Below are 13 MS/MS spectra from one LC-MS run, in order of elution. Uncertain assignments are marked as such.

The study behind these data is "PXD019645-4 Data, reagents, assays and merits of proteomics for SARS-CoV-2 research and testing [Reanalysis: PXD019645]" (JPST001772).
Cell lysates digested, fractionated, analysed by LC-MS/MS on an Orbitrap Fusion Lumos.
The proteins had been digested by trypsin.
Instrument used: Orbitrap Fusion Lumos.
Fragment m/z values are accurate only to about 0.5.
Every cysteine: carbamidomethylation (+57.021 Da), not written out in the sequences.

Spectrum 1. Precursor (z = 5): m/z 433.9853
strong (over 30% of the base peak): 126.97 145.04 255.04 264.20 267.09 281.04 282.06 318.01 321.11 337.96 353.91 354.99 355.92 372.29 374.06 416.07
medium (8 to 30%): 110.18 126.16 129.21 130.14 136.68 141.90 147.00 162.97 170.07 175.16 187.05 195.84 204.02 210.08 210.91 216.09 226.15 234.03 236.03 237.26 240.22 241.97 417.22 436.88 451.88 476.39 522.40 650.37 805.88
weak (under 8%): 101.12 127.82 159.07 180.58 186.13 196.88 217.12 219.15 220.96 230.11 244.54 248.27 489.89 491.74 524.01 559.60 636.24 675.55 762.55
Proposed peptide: no reliable match
Precursor neutral mass: 2164.890 Da

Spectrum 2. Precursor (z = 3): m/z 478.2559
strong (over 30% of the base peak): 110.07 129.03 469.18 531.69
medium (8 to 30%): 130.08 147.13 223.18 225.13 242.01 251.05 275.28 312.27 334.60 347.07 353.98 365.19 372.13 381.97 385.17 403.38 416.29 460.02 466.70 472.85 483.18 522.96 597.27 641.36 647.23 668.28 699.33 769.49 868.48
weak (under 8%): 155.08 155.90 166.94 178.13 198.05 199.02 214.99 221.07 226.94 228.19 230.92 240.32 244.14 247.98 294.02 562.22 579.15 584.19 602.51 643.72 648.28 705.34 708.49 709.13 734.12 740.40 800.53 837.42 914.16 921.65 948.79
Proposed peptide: HSEDQHPTILKK - 99%
Intensity explained: 38%
Bonds covered: 7 of 11
Precursor neutral mass: 1431.746 Da
Peaks accounted for: 147.13 y1+; 275.28 y2+; 602.51 y5+; 483.18 y8++; 225.13 b2+; 469.18 b4+; 597.27 b5+; 416.29 b7++; 466.70 b8++; 129.03 y1-H2O+; 579.15 b5-H2O+; 110.07 Imm-H

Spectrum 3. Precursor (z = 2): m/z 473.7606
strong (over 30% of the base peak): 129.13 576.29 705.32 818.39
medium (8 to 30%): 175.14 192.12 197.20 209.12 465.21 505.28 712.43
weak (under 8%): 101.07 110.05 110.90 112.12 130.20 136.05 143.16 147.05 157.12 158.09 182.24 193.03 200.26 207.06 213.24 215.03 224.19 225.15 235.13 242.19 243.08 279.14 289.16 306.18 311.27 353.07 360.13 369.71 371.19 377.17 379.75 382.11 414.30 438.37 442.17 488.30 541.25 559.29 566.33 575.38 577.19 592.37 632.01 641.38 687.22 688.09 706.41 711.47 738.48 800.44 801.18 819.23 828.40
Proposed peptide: KLEAQAMR - 99%
Intensity explained: 58%
Bonds covered: 7 of 7
Precursor neutral mass: 945.507 Da
Peaks accounted for: 175.14 y1+; 306.18 y2+; 377.17 y3+; 505.28 y4+; 576.29 y5+; 705.32 y6+; 818.39 y7+; 242.19 b2+; 371.19 b3+; 442.17 b4+; 641.38 b6+; 157.12 y1-H2O+; 158.09 y1-NH3+; 360.13 y3-NH3+; 488.30 y4-NH3+; 559.29 y5-NH3+; 687.22 y6-H2O+; 800.44 y7-H2O+; 224.19 b2-H2O+; 225.15 b2-NH3+; 101.07 a1+; 414.30 a4+; 577.19 y5+ isotope; 706.41 y6+ isotope; 819.23 y7+ isotope

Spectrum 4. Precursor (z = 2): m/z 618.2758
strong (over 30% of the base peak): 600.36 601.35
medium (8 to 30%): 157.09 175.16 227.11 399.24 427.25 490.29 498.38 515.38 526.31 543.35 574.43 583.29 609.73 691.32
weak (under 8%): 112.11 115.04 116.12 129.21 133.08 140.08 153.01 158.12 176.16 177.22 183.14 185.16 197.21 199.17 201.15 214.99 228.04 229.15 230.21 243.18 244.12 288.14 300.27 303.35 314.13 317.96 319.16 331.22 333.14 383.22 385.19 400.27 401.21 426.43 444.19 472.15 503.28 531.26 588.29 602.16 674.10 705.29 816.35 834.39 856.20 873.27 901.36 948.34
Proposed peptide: RMNECPICR - 99%
Intensity explained: 16%
Bonds covered: 6 of 8
Precursor neutral mass: 1234.537 Da
Peaks accounted for: 175.16 y1+; 705.29 y5+; 834.39 y6+; 948.34 y7+; 288.14 b2+; 531.26 b4+; 691.32 b5+; 901.36 b7+; 157.09 y1-H2O+; 816.35 y6-H2O+; 385.19 b3-NH3+; 503.28 a4+

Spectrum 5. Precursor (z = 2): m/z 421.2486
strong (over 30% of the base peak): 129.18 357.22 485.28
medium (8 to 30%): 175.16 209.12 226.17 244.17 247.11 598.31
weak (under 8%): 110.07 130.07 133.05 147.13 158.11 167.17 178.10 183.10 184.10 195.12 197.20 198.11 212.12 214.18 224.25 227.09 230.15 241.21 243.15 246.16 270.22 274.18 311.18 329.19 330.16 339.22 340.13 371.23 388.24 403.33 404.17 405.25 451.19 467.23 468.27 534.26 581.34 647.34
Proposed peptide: NQNKLPK - 85%; or DKIPNVR - 5%
The evidence is split between these peptides.
Intensity explained: 65%
Bonds covered: 3 of 6
Precursor neutral mass: 840.483 Da
Peaks accounted for, taking the likeliest candidate: 147.13 y1+; 244.17 y2+; 357.22 y3+; 598.31 b5+; 129.18 y1-H2O+; 329.19 a3+; 226.17 y2-H2O+ or b2-NH3+; 485.28 y4+ or b4+

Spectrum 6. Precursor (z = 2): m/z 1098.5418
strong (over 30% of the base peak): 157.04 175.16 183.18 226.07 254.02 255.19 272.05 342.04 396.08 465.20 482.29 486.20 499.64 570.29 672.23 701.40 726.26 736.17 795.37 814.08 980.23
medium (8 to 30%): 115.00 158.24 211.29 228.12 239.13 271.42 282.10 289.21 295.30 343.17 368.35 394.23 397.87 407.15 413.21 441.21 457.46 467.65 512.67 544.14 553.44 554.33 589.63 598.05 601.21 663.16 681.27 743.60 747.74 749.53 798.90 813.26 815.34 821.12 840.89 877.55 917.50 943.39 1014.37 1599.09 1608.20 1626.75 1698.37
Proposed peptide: RPSQEQSASASSGQPQAPLNR - 99%
Intensity explained: 38%
Bonds covered: 9 of 20
Precursor neutral mass: 2195.069 Da
Peaks accounted for: 175.16 y1+; 289.21 y2+; 570.29 y5+; 795.37 y7+; 980.23 y9+; 736.17 y15++; 254.02 b2+; 598.05 b5+; 726.26 b6+; 813.26 b7+; 701.40 b14++; 1626.75 b16+; 814.08 b16++; 157.04 y1-H2O+; 681.27 y6-NH3+; 226.07 a2+; 441.21 a4+; 943.39 a9+

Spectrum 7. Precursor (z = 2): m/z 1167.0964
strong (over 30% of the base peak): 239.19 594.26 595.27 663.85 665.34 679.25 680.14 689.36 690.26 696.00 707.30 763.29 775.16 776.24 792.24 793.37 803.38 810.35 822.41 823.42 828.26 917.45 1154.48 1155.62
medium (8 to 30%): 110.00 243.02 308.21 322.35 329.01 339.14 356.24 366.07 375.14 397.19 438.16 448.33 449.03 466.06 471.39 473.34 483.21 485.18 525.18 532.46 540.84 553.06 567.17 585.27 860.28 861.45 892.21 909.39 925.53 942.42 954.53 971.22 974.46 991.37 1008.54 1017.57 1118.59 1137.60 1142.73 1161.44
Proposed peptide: not identified
Precursor neutral mass: 2332.178 Da

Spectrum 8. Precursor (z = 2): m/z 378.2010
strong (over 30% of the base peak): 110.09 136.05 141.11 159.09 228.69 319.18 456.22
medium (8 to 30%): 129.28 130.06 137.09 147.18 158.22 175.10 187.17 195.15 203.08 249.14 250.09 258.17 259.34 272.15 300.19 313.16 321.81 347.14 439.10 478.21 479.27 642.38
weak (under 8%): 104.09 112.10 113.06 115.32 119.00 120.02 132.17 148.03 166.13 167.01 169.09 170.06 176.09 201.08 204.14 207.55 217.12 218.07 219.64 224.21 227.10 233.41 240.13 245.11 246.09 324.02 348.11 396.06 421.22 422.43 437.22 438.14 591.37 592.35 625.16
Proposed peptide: no reliable match
Precursor neutral mass: 754.387 Da

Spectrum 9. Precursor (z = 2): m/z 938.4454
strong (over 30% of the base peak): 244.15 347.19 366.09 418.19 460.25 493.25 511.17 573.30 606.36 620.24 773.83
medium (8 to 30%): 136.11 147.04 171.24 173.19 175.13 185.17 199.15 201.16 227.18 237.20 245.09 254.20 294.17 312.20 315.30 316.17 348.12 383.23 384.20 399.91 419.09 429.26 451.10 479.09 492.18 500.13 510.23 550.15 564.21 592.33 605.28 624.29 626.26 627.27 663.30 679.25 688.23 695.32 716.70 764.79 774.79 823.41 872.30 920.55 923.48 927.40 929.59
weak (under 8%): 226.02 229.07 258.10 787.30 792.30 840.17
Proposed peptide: SLEPRPWSSTDSDGSVR - 90%
Intensity explained: 25%
Bonds covered: 6 of 16
Precursor neutral mass: 1874.876 Da
Peaks accounted for: 175.13 y1+; 418.19 y4+; 620.24 y6+; 923.48 y9+; 773.83 y14++; 201.16 b2+; 312.20 b3-H2O+; 663.30 b6-NH3+; 173.19 a2+; 929.59 precursor-H2O++; 419.09 y4+ isotope

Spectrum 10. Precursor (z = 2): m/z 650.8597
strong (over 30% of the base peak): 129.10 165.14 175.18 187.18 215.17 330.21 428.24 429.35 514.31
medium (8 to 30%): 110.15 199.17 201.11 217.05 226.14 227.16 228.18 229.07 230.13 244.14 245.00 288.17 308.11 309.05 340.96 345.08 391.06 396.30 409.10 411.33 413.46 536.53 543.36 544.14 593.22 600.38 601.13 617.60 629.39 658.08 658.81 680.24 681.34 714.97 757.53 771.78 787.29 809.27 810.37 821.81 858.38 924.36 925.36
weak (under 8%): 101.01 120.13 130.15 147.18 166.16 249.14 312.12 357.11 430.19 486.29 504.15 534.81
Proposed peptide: TLDLTKDPELR - 99%
Intensity explained: 35%
Bonds covered: 9 of 10
Precursor neutral mass: 1299.705 Da
Peaks accounted for: 175.18 y1+; 288.17 y2+; 514.31 y4+; 629.39 y5+; 757.53 y6+; 858.38 y7+; 486.29 y8++; 600.38 y10++; 215.17 b2+; 330.21 b3+; 787.29 b7+; 534.81 y9-H2O++; 312.12 b3-H2O+; 187.18 a2+; 544.14 b5+ or y9++

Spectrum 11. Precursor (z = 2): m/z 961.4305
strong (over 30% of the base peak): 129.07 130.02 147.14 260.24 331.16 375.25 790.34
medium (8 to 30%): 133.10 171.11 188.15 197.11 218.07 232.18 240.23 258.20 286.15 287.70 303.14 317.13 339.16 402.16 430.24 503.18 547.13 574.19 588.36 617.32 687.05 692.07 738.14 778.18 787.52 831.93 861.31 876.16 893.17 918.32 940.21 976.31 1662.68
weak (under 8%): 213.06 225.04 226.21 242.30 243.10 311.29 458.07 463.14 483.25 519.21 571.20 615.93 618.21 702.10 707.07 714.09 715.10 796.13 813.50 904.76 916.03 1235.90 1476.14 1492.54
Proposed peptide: IGCVWAADRDCAGDDLK - 99%
Intensity explained: 45%
Bonds covered: 7 of 16
Precursor neutral mass: 1920.846 Da
Peaks accounted for: 147.14 y1+; 260.24 y2+; 375.25 y3+; 1492.54 y13+; 904.76 y16++; 171.11 b2+; 331.16 b3+; 430.24 b4+; 1662.68 b15+; 831.93 b15++; 129.07 y1-H2O+; 242.30 y2-H2O+; 243.10 y2-NH3+; 787.52 y14-H2O++; 303.14 a3+; 402.16 a4+; 588.36 a5+

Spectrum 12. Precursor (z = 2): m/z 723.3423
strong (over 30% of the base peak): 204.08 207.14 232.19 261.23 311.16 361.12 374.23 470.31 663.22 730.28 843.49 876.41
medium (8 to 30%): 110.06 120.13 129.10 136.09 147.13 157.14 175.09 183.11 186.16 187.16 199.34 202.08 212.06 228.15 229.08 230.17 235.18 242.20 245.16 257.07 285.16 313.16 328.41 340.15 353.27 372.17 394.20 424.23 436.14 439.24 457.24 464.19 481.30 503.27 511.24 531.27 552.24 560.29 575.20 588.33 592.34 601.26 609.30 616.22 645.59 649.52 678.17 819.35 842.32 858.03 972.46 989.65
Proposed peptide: CAELELEMPTPR - 90%
Intensity explained: 21%
Bonds covered: 8 of 11
Precursor neutral mass: 1444.670 Da
Peaks accounted for: 175.09 y1+; 470.31 y4+; 601.26 y5+; 730.28 y6+; 843.49 y7+; 972.46 y8+; 232.19 b2+; 361.12 b3+; 157.14 y1-H2O+; 204.08 a2+; 575.20 a5+

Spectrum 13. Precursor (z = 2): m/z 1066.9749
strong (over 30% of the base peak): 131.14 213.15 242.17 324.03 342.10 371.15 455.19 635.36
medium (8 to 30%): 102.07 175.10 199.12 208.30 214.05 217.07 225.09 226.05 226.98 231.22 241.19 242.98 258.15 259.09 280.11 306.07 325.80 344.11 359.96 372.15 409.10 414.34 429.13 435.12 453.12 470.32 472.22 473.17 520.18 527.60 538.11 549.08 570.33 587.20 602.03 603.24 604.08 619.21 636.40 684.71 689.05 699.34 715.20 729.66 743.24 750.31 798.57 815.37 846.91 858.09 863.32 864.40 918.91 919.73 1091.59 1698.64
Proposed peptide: no reliable match
Precursor neutral mass: 2131.935 Da